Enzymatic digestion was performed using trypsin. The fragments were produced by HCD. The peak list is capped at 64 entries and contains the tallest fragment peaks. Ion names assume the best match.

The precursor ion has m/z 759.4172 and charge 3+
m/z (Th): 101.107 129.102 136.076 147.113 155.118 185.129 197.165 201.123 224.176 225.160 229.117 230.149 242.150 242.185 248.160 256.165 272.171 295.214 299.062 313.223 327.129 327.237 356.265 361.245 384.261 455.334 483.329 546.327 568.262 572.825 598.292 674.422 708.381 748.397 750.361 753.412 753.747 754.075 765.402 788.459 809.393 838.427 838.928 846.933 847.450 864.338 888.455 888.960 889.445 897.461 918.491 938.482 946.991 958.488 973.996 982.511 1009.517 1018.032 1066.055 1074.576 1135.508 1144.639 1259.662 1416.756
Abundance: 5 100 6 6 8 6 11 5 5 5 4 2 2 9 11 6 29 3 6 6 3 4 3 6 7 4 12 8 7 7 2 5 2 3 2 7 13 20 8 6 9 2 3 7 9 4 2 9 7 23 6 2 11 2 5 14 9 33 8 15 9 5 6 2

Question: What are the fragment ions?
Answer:
147.113 → y(1)
248.160 → y(2)
361.245 → y(3)
546.327 → y(5)
674.422 → y(6)
788.459 → y(7)
1144.639 → y(10)
572.825 → y(10)(2+)
1259.662 → y(11)
708.381 → y(13)(2+)
765.402 → y(14)(2+)
846.933 → y(15)(2+)
897.461 → y(16)(2+)
946.991 → y(17)(2+)
982.511 → y(18)(2+)
1018.032 → y(19)(2+)
1074.576 → y(20)(2+)
242.185 → b(2)
313.223 → b(3)
384.261 → b(4)
483.329 → b(5)
918.491 → b(9)
958.488 → b(18)(2+)
129.102 → y(1)-H2O
230.149 → y(2)-H2O
838.427 → y(15)-NH3(2+)
888.455 → y(16)-H2O(2+)
888.960 → y(16)-NH3(2+)
938.482 → y(17)-NH3(2+)
973.996 → y(18)-NH3(2+)
1009.517 → y(19)-NH3(2+)
1066.055 → y(20)-NH3(2+)
224.176 → b(2)-H2O
225.160 → b(2)-NH3
295.214 → b(3)-H2O
101.107 → a(1)
356.265 → a(4)
455.334 → a(5)
753.412 → parent-H2O(3+)
753.747 → parent-NH3(3+)
185.129 → internal LA
201.123 → internal VT
242.150 → internal QL
256.165 → internal LAA
136.076 → immonium Y
754.075 → parent-NH3(3+)+i
838.928 → y(15)-NH3(2+)+i

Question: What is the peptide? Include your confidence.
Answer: KLAAVTYNGVDNNKNKGQLTK
Assignment confidence: very strong

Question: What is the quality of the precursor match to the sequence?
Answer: The calculated m/z comes out at 759.4168, for an error of +0.6 ppm.

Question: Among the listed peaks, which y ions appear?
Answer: y1, y2, y3, y5, y6, y7, y10, y11, y13, y14, y15, y16, y17, y18, y19 and y20.